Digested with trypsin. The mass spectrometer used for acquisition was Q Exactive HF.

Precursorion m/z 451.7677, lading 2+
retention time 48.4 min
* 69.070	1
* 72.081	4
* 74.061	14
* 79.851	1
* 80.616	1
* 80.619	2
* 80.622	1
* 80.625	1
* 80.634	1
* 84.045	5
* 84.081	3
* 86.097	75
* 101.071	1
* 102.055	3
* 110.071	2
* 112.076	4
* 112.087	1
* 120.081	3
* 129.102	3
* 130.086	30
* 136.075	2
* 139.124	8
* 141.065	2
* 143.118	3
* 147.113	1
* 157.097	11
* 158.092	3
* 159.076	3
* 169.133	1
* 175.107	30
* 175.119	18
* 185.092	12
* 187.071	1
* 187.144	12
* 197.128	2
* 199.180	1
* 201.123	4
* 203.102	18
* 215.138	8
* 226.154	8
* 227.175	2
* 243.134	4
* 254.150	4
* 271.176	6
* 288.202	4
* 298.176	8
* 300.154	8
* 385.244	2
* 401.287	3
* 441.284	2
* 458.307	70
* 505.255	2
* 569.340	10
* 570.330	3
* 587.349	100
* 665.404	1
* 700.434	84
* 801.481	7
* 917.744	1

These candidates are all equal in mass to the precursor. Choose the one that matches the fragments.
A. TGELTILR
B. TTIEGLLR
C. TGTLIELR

B (TTIEGLLR). Count of matched b and y ions: 5 for A, 8 for B and 4 for C.

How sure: very strong, 99%
Fragment ions: 74.061: a1, 84.045: immonium E-H2O, 86.097: immonium L/I, 102.055: immonium E, 112.087: immonium R-NH3, 158.092: y1-NH3, 159.076: int(EG-CO), 175.107: a2, 175.119: y1, 185.092: b2-H2O, 187.071: int(EG), 187.144: int(TI-CO), 197.128: int(TI-H2O), 199.180: int(LL-CO), 203.102: b2, 215.138: int(TI), 227.175: int(LL), 243.134: int(IE), 271.176: y2-NH3, 288.202: y2, 298.176: b3-H2O, 300.154: int(IEG), 401.287: y3, 441.284: y4-NH3, 458.307: y4, 569.340: y5-H2O, 587.349: y5, 700.434: y6, 801.481: y7